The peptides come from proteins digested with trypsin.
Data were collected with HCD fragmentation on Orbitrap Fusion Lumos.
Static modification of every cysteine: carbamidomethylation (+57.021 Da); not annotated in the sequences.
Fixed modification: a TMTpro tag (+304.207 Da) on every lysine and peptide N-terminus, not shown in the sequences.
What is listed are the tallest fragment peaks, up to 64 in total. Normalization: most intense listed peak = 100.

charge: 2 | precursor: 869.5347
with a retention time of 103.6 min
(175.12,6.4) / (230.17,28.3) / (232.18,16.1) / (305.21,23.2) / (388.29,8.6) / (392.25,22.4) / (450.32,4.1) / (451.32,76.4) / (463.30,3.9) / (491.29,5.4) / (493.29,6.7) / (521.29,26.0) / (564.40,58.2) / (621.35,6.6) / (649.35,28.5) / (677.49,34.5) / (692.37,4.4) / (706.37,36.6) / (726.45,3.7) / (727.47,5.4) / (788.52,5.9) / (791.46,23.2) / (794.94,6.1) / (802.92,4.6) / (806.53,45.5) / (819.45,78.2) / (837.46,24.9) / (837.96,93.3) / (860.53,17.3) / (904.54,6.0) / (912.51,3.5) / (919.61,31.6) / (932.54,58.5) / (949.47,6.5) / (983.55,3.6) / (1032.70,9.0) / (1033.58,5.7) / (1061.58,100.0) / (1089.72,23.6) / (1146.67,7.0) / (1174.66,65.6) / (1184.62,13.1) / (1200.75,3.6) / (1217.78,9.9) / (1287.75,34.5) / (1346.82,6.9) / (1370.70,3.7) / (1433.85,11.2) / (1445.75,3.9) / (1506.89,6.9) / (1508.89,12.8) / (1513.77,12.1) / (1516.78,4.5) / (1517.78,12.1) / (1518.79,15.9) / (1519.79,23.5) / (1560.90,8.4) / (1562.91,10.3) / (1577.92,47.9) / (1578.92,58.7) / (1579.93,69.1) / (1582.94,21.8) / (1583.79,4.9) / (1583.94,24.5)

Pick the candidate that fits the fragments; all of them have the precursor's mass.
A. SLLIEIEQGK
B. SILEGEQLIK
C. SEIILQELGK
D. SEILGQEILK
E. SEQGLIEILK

E.

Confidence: 99%
Peak assignments: 305.21 -> whole tag | 392.25 -> b1 | 451.32 -> y1 | 493.29 -> a2 | 521.29 -> b2 | 564.40 -> y2 | 621.35 -> a3 | 649.35 -> b3 | 677.49 -> y3 | 706.37 -> b4 | 788.52 -> y4-H2O | 791.46 -> a5 | 806.53 -> y4 | 819.45 -> b5 | 860.53 -> precursor-H2O 2+ | 904.54 -> a6 | 919.61 -> y5 | 932.54 -> b6 | 1032.70 -> y6 | 1033.58 -> a7 | 1061.58 -> b7 | 1089.72 -> y7 | 1146.67 -> a8 | 1174.66 -> b8 | 1200.75 -> y8-NH3 | 1217.78 -> y8 | 1287.75 -> b9 | 1346.82 -> y9